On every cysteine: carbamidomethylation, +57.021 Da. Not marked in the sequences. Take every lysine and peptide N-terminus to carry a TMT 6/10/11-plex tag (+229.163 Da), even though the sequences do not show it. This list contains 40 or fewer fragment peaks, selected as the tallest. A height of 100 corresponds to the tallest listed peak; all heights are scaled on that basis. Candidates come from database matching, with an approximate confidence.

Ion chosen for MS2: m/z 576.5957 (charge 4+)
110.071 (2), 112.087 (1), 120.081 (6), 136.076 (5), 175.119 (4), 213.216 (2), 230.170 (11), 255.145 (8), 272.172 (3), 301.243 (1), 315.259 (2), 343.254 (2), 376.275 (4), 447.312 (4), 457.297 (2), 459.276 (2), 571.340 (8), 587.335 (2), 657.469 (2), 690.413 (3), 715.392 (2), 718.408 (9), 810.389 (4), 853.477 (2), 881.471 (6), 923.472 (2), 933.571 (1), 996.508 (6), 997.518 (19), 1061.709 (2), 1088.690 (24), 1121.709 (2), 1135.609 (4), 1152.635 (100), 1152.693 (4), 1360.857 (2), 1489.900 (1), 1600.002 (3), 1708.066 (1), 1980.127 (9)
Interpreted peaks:
y1	376.275
y5	1061.709
y8	1360.857
y9	1489.900
b2	459.276
b3	587.335
b4	715.392
b7-NH3	997.518
whole tag	230.170
Peptide matches:
- TQQQVEAEVTNIKK [0.90]
Theoretical neutral mass: 2302.3465 Da | Precursor mass error: +3.1 ppm | Matched intensity: 16% | Bond coverage: 7 of 13 | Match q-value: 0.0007 | Protein match: COP9 signalosome complex subunit 7b (COPS7B, Q9H9Q2) | Protein positions: 205-218 | Organism: Homo sapiens | Observed mass: 2302.354 Da

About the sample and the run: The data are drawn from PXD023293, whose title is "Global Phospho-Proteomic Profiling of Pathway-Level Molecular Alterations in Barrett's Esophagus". The sample derives from Homo sapiens. Experimental condition: material: esophageal biopsy; multiplexed: Barrett's esophagus, paired adjacent normal and non-Barrett's control biopsies. The proteins were cleaved with trypsin. Acquired on Q Exactive HF-X. Fragments with a clear isotope pattern were recalculated as singly charged ions.